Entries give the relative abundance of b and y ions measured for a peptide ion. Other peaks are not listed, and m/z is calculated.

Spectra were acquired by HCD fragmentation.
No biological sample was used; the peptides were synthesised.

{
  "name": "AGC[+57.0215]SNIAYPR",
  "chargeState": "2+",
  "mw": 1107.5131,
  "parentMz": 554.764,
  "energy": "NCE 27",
  "msms": [[129.0659,0.050,"b2"],[175.1190,0.040,"y1"],[272.1717,0.650,"y2"],[289.0965,0.230,"b3"],[376.1285,0.030,"b4"],[435.2350,0.490,"y3"],[490.1714,0.060,"b5"],[490.7346,0.260,"y8^2"],[506.2722,1.000,"y4"],[519.2453,0.050,"y9^2"],[603.2555,0.140,"b6"],[619.3562,0.270,"y5"],[674.2927,0.090,"b7"],[733.3992,0.300,"y6"],[820.4312,0.550,"y7"],[837.3560,0.090,"b8"],[980.4619,0.070,"y8"],[1037.4833,0.030,"y9"]]
}

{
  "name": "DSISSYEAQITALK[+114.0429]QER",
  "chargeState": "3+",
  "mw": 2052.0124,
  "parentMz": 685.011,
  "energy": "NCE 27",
  "msms": [[175.1190,0.080,"y1"],[203.0663,0.220,"b2"],[304.1616,0.070,"y2"],[316.1503,0.110,"b3"],[337.6826,0.010,"y4^2"],[394.2247,0.030,"y5^2"],[403.1823,0.130,"b4"],[429.7432,0.040,"y6^2"],[432.2201,0.220,"y3"],[480.2671,0.060,"y7^2"],[536.8091,0.040,"y8^2"],[600.8384,0.040,"y9^2"],[636.3569,0.180,"y10^2"],[674.3580,0.360,"y4"],[700.8782,0.140,"y11^2"],[782.4099,0.210,"y12^2"],[787.4421,0.330,"y5"],[825.9259,0.280,"y13^2"],[858.4792,0.400,"y6"],[869.4420,0.710,"y14^2"],[925.9839,0.070,"y15^2"],[959.5269,1.000,"y7"],[981.4160,0.020,"b9"],[1072.6110,0.420,"y8"],[1200.6696,0.250,"y9"],[1271.7067,0.170,"y10"],[1400.7493,0.040,"y11"],[1563.8125,0.020,"y12"]]
}

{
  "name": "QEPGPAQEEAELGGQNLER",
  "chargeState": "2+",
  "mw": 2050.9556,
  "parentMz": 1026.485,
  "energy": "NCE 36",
  "msms": [[175.1190,0.250,"y1"],[258.1085,0.150,"b2"],[304.1616,0.080,"y2"],[355.1612,0.050,"b3"],[417.2456,0.080,"y3"],[531.2885,0.110,"y4"],[580.2725,0.200,"b6"],[659.3471,0.060,"y5"],[716.3686,0.200,"y6"],[736.8524,0.010,"y13^2"],[773.3900,0.820,"y7"],[820.8973,0.140,"y15^2"],[849.4081,0.040,"y16^2"],[886.4741,0.660,"y8"],[897.9345,1.000,"y17^2"],[1015.5167,0.470,"y9"],[1086.5538,0.650,"y10"],[1215.5964,0.600,"y11"],[1344.6390,0.650,"y12"],[1472.6976,0.270,"y13"],[1543.7347,0.140,"y14"],[1640.7875,0.090,"y15"],[1697.8090,0.090,"y16"],[1794.8617,0.140,"y17"]]
}

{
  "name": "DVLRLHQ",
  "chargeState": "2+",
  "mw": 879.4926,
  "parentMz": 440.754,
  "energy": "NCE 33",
  "msms": [[147.0764,0.323,"y1"],[215.1026,0.323,"b2"],[284.1353,0.258,"y2"],[328.1867,0.065,"b3"],[333.7059,0.129,"y5^2"],[367.7190,1.000,"b6^2"],[383.2401,0.290,"y6^2"],[397.2194,0.097,"y3"],[484.2878,0.548,"b4"],[553.3205,0.161,"y4"],[597.3719,0.677,"b5"],[666.4045,0.774,"y5"],[734.4308,0.709,"b6"]]
}

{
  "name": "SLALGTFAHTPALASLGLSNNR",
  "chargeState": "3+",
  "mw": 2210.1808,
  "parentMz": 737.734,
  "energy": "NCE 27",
  "msms": [[175.1190,0.020,"y1"],[201.1234,0.230,"b2"],[272.1605,0.270,"b3"],[385.2445,0.060,"b4"],[387.2169,0.040,"y7^2"],[403.2048,0.080,"y3"],[466.2514,0.010,"y9^2"],[490.2368,0.220,"y4"],[548.7929,0.010,"b11^2"],[584.3115,0.110,"b12^2"],[603.3209,0.170,"y5"],[606.8384,0.010,"y12^2"],[640.8535,0.130,"b13^2"],[660.3423,1.000,"y6"],[676.3721,0.110,"b14^2"],[719.8881,0.080,"b15^2"],[761.4192,0.030,"b8"],[773.4265,0.160,"y7"],[804.9409,0.030,"b17^2"],[834.9445,0.020,"y16^2"],[860.4584,0.260,"y8"],[885.4683,0.050,"y17^2"],[913.9790,0.290,"y18^2"],[931.4955,0.130,"y9"],[962.0204,0.040,"b20^2"],[970.5211,0.160,"y19^2"],[999.5258,0.040,"b10"],[1006.0396,0.260,"y20^2"],[1044.5796,0.030,"y10"],[1167.6157,0.140,"b12"],[1212.6696,0.070,"y12"],[1280.6997,0.040,"b13"],[1313.7172,0.010,"y13"],[1351.7368,0.040,"b14"],[1438.7689,0.020,"b15"]]
}

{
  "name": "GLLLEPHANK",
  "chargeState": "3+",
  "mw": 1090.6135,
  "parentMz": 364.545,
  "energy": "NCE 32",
  "msms": [[147.1128,0.110,"y1"],[171.1128,0.220,"b2"],[261.1557,0.140,"y2"],[283.6559,0.300,"y5^2"],[284.1969,0.030,"b3"],[332.1928,0.340,"y3"],[404.7192,0.020,"y7^2"],[469.2518,0.350,"y4"],[566.3045,1.000,"y5"],[695.3471,0.140,"y6"],[808.4312,0.120,"y7"]]
}

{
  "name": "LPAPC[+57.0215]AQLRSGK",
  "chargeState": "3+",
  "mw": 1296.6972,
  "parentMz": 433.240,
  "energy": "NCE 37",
  "msms": [[147.1128,0.060,"y1"],[204.1343,0.030,"y2"],[211.1441,0.180,"b2"],[282.1812,0.030,"b3"],[291.1663,0.080,"y3"],[344.7086,0.020,"y6^2"],[380.2272,0.050,"y7^2"],[447.2674,0.140,"y4"],[460.2426,0.380,"y8^2"],[508.7689,1.000,"y9^2"],[544.2875,0.110,"y10^2"],[560.3515,0.240,"y5"],[688.4100,0.320,"y6"],[759.4471,0.760,"y7"],[919.4778,0.730,"y8"],[1016.5306,0.210,"y9"],[1087.5677,0.030,"y10"]]
}